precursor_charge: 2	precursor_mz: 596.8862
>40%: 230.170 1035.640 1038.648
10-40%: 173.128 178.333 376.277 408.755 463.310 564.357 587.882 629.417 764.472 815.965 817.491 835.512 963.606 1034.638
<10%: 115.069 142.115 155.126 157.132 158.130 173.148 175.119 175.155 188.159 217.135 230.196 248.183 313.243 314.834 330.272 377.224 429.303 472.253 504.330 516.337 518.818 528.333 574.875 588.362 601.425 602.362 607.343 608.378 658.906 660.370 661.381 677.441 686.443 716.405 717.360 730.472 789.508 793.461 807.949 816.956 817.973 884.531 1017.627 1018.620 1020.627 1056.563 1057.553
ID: K[TMT6plex]ASLTSK[TMT6plex]
Match probability: 65%
Other possibilities: [TMT6plex]-KASLTSK[TMT6plex] (prob. 20%); another sequence or form (prob. 15%)
The site of the modification is ambiguous.
Explained peaks under the best match: intact tag at 230.170; a1 at 330.272; y1 at 376.277; b2 at 429.303; y2 at 463.310; b3 at 516.337; y3 at 564.357; precursor-H2O++ at 587.882; a4 at 601.425; b4 at 629.417; y4 at 677.441; b5 at 730.472; y5 at 764.472; y6 at 835.512

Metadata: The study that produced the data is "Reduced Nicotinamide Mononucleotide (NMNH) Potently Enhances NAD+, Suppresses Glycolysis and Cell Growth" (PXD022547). The biological material was derived from Homo sapiens. Sample details: material: cultured cells. Digested with trypsin. Run on Orbitrap Fusion Lumos, fragmented with HCD.